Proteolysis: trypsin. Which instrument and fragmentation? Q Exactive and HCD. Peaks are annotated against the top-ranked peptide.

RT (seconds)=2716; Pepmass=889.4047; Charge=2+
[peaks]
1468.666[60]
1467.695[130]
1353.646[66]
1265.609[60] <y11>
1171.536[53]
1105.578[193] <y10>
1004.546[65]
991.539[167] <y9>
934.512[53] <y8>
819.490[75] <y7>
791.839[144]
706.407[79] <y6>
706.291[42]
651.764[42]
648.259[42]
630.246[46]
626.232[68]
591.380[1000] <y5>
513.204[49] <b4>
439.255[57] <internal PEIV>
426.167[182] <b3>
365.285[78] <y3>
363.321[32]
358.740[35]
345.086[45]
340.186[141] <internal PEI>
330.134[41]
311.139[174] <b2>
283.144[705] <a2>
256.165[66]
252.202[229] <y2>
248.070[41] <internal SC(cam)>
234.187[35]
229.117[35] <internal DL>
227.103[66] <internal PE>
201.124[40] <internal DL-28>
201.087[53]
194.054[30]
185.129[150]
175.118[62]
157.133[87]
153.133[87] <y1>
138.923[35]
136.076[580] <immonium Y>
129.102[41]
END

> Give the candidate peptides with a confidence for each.
YFDSC(cam)NGDLDPEIVK(+6), probability 99%

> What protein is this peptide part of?
Cyclin-dependent kinase 5 (Cdk5, P49615), residues 90 to 104.